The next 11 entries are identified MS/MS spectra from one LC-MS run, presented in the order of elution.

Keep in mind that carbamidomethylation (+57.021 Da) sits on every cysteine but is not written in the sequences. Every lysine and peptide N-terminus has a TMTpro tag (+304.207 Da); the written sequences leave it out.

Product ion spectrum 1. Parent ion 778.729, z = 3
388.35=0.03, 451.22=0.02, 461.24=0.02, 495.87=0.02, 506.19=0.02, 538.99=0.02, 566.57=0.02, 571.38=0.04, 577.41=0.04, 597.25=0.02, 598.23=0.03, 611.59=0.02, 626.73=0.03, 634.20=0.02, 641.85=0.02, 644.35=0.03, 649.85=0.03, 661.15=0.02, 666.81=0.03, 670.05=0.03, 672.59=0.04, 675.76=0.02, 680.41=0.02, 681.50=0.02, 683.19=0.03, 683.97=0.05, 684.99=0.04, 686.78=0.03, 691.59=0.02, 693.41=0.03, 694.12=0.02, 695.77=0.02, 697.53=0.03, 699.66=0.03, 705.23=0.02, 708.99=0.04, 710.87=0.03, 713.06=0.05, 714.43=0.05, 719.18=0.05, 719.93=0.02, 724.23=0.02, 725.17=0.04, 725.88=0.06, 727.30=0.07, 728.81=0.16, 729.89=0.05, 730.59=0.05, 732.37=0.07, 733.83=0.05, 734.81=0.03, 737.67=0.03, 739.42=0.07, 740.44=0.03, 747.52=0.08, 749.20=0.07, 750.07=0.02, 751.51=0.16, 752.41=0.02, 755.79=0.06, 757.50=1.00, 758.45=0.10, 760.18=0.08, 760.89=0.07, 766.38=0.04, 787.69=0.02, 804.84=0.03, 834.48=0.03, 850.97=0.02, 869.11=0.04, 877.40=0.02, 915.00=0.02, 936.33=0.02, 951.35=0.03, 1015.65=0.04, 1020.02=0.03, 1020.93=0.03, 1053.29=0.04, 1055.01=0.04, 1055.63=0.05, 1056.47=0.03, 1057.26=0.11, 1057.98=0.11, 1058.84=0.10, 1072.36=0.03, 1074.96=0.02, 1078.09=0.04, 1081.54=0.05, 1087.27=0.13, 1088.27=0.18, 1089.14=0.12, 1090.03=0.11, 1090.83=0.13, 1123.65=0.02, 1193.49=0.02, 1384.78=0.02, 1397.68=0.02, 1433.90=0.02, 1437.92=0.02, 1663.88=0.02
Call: SNGALSTEEREEEM(ox)K
Chance of being right: 0.90
Explained intensity: 6%
Backbone bonds with an ion: 8 of 14
From protein: ELKS/Rab6-interacting/CAST family member 1 (ERC1, Q8IUD2)
Residues whose order the peaks leave open: S1-N2, G3-A4, T7-E9, R10-E12
Annotation:
y1 451.22
y2 598.23
y3 727.30
y13^2+ 915.00
b4 634.20
b5 747.52
b6 834.48
b9 1193.49
b13^2+ 869.11

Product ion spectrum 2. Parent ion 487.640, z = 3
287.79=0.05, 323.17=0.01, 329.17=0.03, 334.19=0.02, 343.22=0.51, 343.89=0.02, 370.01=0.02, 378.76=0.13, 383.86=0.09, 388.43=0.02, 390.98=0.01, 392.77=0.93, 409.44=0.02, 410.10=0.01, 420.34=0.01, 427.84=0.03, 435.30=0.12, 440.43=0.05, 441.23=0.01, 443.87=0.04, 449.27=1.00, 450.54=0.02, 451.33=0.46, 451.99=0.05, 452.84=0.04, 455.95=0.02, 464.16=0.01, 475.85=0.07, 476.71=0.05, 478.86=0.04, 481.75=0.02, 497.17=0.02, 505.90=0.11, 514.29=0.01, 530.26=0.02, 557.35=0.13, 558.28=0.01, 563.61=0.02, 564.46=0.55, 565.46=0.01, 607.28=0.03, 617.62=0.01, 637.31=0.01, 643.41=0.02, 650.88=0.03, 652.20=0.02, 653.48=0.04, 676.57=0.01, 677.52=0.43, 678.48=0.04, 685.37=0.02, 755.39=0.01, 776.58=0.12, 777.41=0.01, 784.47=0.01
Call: DHQVLIK
Chance of being right: 0.99
Explained intensity: 79%
Backbone bonds with an ion: 5 of 6
From protein: Quinone oxidoreductase (CRYZ, Q08257)
Residues whose order the peaks leave open: D1-H2
Annotation:
y1 451.33
y2 564.46
y3 677.52
y4 776.58
b2 557.35
b3 685.37
b3^2+ 343.22
b4^2+ 392.77
b5^2+ 449.27
b6^2+ 505.90
b4-H2O^2+ 383.86
b2 isotope 558.28
y2 isotope 565.46
y3 isotope 678.48
y4 isotope 777.41

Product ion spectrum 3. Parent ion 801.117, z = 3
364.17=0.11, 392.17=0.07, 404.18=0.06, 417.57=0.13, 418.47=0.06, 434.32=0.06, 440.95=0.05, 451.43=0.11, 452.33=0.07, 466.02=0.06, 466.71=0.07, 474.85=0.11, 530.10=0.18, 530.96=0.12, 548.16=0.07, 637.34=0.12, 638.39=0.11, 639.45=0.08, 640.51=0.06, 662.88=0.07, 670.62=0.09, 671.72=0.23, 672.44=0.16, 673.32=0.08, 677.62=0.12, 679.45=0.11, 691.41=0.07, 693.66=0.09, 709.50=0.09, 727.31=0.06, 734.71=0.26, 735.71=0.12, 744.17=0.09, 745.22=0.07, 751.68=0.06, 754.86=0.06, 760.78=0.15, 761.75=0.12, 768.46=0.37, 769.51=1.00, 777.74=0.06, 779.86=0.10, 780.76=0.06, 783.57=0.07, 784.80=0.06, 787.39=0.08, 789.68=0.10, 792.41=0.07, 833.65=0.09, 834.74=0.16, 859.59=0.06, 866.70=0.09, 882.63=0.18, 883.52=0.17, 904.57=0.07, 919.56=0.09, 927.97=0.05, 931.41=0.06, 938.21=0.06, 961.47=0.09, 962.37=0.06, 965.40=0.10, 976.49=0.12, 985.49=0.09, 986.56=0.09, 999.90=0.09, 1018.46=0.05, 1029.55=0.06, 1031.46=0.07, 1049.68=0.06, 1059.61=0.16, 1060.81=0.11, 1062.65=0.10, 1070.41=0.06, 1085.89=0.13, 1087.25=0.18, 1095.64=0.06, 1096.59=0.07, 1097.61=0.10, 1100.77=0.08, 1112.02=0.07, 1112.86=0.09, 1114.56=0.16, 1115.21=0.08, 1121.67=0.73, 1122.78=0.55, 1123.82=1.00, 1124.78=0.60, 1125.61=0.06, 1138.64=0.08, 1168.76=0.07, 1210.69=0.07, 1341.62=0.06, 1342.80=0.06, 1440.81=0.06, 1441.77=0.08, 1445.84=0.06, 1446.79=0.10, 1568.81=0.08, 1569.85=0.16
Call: VKPEEMMDERPK
Chance of being right: 0.90
Explained intensity: 10%
Backbone bonds with an ion: 8 of 11
From protein: Apoptotic chromatin condensation inducer in the nucleus (ACIN1, Q9UKV3)
Residues whose order the peaks leave open: E9-P11
Annotation:
y1 451.43
y4 833.65
y5^2+ 474.85
y7 1210.69
y8^2+ 670.62
y9^2+ 734.71
y10^2+ 783.57
y11^2+ 999.90
b4 1062.65
b7^2+ 727.31
b8 1568.81
b11^2+ 976.49
y1-NH3 434.32

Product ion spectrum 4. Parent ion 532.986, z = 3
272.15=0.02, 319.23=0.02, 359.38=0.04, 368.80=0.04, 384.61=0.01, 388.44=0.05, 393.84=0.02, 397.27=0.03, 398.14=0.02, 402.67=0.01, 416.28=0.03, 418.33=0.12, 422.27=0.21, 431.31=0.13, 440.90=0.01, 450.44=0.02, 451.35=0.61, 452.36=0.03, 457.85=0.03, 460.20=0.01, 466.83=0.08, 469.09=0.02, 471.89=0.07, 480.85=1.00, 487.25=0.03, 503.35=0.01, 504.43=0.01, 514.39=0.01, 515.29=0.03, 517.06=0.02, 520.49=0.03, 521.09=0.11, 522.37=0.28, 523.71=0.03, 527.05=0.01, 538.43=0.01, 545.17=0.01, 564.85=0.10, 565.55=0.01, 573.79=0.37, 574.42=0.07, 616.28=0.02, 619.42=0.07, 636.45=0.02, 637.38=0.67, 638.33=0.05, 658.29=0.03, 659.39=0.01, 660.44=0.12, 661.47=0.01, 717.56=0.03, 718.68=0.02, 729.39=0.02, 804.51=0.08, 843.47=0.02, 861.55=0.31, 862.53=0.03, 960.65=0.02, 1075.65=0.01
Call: ILEGSGVDAK
Chance of being right: 0.99
Explained intensity: 83%
Backbone bonds with an ion: 8 of 9
From protein: TRPM8 channel-associated factor 1 (TCAF1, Q9Y4C2)
Residues whose order the peaks leave open: L2-E3
Annotation:
y1 451.35
y2 522.37
y3 637.38
y3^2+ 319.23
y4^2+ 368.80
y5^2+ 397.27
b1 418.33
b3 660.44
b4 717.56
b5 804.51
b6 861.55
b6^2+ 431.31
b7 960.65
b7^2+ 480.85
b8 1075.65
b9^2+ 573.79
y3-H2O 619.42
b6-H2O^2+ 422.27
b7-H2O^2+ 471.89
b9-H2O^2+ 564.85
y1 isotope 452.36
y3 isotope 638.33
b3 isotope 661.47
b4 isotope 718.68

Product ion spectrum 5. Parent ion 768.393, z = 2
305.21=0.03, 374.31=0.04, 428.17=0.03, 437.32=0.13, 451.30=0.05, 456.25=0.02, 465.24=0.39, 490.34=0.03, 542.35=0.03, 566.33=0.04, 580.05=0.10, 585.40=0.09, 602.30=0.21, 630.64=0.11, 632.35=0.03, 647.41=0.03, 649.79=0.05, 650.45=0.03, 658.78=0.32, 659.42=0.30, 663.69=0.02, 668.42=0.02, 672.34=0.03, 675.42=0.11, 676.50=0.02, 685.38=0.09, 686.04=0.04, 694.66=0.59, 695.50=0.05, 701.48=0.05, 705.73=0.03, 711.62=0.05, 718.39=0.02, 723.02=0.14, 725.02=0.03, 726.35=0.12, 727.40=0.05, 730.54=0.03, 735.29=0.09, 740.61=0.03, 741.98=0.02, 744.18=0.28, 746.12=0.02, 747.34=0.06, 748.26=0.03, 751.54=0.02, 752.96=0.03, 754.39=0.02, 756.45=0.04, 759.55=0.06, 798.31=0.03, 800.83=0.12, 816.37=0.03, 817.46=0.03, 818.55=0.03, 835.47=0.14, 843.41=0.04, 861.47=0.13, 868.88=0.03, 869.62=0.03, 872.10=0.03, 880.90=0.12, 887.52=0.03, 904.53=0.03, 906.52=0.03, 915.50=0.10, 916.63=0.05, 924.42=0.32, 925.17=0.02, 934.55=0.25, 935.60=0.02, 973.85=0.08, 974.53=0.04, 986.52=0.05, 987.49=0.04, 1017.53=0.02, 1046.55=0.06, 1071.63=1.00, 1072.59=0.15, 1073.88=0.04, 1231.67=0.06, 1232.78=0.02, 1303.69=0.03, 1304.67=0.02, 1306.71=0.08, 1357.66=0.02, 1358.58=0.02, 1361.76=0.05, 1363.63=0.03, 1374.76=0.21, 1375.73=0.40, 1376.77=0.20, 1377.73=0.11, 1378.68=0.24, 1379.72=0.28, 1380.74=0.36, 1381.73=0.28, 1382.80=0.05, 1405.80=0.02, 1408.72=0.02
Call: CPICVPCGLR
Chance of being right: 0.99
Explained intensity: 29%
Backbone bonds with an ion: 6 of 9
From protein: Exportin-5 (XPO5, Q9HAV4)
Residues whose order the peaks leave open: P6-L9
Annotation:
y5 602.30
y6 701.48
y7 861.47
y8 974.53
y9 1071.63
b1 465.24
b3 675.42
b4 835.47
b5 934.55
b9 1361.76
y5-NH3 585.40
y7-H2O 843.41
a1 437.32
a3 647.41
a5 906.52
b3 isotope 676.50
b5 isotope 935.60
y9 isotope 1072.59

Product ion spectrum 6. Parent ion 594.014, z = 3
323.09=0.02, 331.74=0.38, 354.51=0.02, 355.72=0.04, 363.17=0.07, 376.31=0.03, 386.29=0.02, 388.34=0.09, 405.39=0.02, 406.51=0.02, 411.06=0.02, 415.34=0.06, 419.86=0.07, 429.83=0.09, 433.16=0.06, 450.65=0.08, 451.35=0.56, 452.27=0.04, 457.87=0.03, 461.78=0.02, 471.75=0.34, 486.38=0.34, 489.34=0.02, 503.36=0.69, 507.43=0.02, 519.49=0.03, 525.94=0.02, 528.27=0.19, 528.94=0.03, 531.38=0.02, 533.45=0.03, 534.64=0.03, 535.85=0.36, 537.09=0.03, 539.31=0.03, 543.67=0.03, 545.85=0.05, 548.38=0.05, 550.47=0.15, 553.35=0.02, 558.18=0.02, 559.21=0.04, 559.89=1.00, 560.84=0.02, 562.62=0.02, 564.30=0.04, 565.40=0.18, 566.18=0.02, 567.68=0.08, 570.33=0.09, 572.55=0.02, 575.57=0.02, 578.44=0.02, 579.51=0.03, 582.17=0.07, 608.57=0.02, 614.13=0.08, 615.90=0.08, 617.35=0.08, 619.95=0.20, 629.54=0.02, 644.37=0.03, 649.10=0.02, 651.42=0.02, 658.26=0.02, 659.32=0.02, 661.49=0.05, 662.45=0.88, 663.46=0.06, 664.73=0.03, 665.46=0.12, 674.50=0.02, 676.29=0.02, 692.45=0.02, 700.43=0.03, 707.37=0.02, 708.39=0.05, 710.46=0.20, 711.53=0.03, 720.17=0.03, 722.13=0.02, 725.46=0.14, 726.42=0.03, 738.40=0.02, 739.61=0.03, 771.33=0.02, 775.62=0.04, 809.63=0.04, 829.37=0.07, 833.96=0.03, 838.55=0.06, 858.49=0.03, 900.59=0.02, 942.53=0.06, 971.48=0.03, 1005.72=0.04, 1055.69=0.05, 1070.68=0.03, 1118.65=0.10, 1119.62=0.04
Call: QPGLAEAVCVK
Chance of being right: 0.90
Explained intensity: 22%
Backbone bonds with an ion: 6 of 10
From protein: Rho family-interacting cell polarization regulator 1 (RIPOR1, Q6ZS17)
Residues whose order the peaks leave open: Q1-L4, A5-E6
Annotation:
y1 451.35
y2 550.47
y3 710.46
y4 809.63
b4 700.43
b6 900.59
b7^2+ 486.38
b8 1070.68
b8^2+ 535.85
b3-NH3 570.33
b10^2+ or y10-H2O^2+ 665.46
y1 isotope 452.27
y3 isotope 711.53

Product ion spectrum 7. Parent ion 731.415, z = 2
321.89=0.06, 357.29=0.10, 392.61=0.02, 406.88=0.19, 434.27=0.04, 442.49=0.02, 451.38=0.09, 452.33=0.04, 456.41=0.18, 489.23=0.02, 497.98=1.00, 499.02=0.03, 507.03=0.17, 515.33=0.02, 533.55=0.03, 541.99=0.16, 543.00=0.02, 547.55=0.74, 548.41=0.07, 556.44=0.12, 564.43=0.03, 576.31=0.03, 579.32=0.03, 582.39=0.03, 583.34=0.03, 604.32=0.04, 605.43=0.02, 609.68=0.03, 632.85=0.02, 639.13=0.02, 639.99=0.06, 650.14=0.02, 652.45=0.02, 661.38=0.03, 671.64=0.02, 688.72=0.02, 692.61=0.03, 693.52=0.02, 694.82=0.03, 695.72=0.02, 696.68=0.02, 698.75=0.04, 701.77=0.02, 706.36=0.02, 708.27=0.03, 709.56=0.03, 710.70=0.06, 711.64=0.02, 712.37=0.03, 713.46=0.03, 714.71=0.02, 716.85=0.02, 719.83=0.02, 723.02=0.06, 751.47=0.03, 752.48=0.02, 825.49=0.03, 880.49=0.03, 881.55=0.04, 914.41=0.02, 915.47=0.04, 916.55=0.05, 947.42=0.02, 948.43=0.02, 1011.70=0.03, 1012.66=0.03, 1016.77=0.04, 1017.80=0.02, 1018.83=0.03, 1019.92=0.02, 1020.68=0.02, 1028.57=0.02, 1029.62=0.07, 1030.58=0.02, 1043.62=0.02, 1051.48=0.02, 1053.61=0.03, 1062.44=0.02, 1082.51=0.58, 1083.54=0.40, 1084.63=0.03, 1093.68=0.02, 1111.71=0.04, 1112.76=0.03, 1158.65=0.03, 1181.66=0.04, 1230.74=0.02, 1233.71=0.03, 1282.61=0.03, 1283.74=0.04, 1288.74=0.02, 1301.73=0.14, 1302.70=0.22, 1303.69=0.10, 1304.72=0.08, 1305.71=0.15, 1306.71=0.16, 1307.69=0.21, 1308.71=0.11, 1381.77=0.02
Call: ELGFEMK
Chance of being right: 0.90
Explained intensity: 16%
Backbone bonds with an ion: 5 of 6
From protein: Nucleolar protein 14 (NOP14, P78316)
Residues whose order the peaks leave open: E1-L2
Annotation:
y1 451.38
y2 582.39
y5 915.47
b2 547.55
b3 604.32
b4 751.47
b5 880.49
y2-H2O 564.43
a3 576.31
b2 isotope 548.41
b3 isotope 605.43

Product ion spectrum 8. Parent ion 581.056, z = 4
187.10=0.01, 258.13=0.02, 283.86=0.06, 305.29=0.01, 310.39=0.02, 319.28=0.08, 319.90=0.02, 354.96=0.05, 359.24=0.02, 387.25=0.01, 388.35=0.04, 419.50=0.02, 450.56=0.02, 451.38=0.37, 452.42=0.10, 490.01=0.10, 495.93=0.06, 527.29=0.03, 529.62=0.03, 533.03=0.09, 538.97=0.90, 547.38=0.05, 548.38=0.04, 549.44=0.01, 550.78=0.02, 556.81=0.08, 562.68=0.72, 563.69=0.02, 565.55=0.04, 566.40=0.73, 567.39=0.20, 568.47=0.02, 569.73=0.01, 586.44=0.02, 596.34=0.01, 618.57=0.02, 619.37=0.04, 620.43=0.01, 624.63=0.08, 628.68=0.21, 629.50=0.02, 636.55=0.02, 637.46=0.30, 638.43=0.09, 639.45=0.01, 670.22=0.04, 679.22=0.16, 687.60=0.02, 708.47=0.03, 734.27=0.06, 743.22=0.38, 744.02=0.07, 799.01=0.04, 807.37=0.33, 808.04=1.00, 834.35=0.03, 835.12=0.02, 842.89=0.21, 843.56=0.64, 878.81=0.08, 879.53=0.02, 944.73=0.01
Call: GYAFVHFETQEAADK
Chance of being right: 0.99
Explained intensity: 41%
Backbone bonds with an ion: 8 of 14
From protein: Polyadenylate-binding protein 4 (PABPC4, Q13310)
Residues whose order the peaks leave open: G1-A3, F4-E8
Annotation:
y1 451.38
y2 566.40
y2^2+ 283.86
y3 637.46
y3^2+ 319.28
y4 708.47
y4^2+ 354.96
b3 596.34
b8^2+ 628.68
b9^2+ 679.22
b10^2+ 743.22
b11^2+ 807.37
b12^2+ 842.89
y1 isotope 452.42
y2 isotope 567.39
y3 isotope 638.43

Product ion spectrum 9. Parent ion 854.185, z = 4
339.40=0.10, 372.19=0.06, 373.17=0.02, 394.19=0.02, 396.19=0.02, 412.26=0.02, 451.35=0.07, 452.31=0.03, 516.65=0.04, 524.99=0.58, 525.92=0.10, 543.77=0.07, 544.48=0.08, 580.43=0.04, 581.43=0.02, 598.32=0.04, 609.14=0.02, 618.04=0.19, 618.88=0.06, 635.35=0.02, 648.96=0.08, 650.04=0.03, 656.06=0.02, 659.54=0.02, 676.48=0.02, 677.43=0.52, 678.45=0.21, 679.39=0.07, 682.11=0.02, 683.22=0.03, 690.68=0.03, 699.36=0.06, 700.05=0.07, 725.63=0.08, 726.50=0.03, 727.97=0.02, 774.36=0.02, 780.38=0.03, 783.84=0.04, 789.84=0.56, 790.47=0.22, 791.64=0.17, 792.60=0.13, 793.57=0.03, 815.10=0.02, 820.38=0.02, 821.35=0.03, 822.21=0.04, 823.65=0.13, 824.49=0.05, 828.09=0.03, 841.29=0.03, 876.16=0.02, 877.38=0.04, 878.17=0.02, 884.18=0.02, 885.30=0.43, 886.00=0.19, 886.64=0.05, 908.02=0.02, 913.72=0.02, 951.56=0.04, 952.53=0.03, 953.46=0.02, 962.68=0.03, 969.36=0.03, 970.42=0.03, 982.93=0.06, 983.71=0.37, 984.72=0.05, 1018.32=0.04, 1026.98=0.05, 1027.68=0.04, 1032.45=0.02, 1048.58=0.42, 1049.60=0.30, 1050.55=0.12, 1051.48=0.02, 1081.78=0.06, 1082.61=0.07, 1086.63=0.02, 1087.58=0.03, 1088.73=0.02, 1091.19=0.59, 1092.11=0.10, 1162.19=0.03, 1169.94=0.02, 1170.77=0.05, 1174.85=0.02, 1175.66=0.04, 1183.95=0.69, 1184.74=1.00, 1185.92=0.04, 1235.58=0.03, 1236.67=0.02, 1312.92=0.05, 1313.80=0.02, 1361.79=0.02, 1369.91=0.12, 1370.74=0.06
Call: CLHSVGQPLTGQGEPVSQWPCNPEK
Chance of being right: 0.99
Explained intensity: 39%
Backbone bonds with an ion: 9 of 24
From protein: Phosphoenolpyruvate carboxykinase [GTP], mitochondrial (PCK2, Q16822)
Residues whose order the peaks leave open: C1-Q7, P8-L9, T10-E14, P15-V16, S17-Q18, C21-N22, E24-K25
Annotation:
y2 580.43
y3 677.43
y3^2+ 339.40
y5 951.56
y6 1048.58
y6^2+ 524.99
y7^2+ 618.04
y9^2+ 725.63
y11^2+ 823.65
b7 1086.63
b9^2+ 648.96
b14^2+ 885.30
b19^2+ 1183.95
y3-H2O 659.54
y2 isotope 581.43
y3 isotope 678.45
y6 isotope 1049.60

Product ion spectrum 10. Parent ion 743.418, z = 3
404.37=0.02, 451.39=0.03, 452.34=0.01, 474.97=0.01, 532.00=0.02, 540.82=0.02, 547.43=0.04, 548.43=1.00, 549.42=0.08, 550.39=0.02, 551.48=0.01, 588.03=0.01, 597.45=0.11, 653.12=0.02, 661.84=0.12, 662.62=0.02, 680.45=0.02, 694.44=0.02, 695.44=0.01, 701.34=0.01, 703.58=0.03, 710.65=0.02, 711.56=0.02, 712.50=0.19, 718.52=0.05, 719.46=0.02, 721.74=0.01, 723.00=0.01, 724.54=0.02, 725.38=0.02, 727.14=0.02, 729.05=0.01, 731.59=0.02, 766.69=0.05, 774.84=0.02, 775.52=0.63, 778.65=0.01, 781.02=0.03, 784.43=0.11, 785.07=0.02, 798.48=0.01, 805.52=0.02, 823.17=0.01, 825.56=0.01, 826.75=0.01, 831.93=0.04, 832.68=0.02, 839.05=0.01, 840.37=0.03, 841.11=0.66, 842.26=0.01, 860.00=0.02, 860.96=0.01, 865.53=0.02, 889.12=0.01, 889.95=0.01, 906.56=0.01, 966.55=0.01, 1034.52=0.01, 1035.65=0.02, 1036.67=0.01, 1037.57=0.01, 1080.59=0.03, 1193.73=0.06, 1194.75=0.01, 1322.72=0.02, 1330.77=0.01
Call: VFEGQTNIETSGLPK
Chance of being right: 0.99
Explained intensity: 66%
Backbone bonds with an ion: 11 of 14
From protein: SH3 domain-containing protein 19 (SH3D19, Q5HYK7)
Residues whose order the peaks leave open: F2-E3, G4-Q5, T6-N7
Annotation:
y1 451.39
y2 548.43
y4 718.52
y12^2+ 774.84
b1 404.37
b5 865.53
b7 1080.59
b8 1193.73
b8^2+ 597.45
b9 1322.72
b9^2+ 661.84
b10^2+ 712.50
b12^2+ 784.43
b13^2+ 841.11
b9-H2O^2+ 653.12
b10-H2O^2+ 703.58
b13-H2O^2+ 831.93
y1 isotope 452.34
y2 isotope 549.42
y4 isotope 719.46
b8 isotope 1194.75

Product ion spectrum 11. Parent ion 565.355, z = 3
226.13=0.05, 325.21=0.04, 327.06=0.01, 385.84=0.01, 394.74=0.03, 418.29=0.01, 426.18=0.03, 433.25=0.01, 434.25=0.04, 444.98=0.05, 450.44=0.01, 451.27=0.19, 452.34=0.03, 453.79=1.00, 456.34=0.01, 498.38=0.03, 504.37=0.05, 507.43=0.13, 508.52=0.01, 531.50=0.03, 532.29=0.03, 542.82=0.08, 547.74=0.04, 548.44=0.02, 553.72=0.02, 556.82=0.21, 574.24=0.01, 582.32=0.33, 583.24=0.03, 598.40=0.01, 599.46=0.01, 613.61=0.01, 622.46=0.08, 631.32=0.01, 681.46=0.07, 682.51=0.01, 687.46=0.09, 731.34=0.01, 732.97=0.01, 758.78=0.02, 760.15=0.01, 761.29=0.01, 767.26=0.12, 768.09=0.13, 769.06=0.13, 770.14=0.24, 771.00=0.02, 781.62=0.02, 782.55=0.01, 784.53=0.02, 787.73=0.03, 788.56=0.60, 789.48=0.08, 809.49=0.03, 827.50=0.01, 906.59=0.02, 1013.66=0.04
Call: LVGITPQVMK
Chance of being right: 0.99
Explained intensity: 70%
Backbone bonds with an ion: 6 of 9
From protein: Vacuolar protein sorting-associated protein 8 homolog (VPS8, Q8N3P4)
Residues whose order the peaks leave open: L1-I4
Annotation:
y1 451.27
y1^2+ 226.13
y2 582.32
y3 681.46
y4 809.49
y5 906.59
y5^2+ 453.79
y6^2+ 504.37
b4 687.46
b5 788.56
b5^2+ 394.74
b7 1013.66
b7^2+ 507.43
b8^2+ 556.82
b9^2+ 622.46
b7-H2O^2+ 498.38
y1 isotope 452.34
y2 isotope 583.24
y3 isotope 682.51
b5 isotope 789.48

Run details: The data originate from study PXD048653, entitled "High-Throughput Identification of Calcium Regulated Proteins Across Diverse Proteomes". The sample comes from Homo sapiens. Sample details: strain: HEK293T; material: cell lysate, soluble fraction after heating; treatment: thermal gradient 42-62 °C (PISA); fraction: 3. Protease for the digest: trypsin. Peptides were fragmented with CID and the spectra were recorded on Orbitrap Eclipse. Fragment m/z values are accurate only to about 0.5.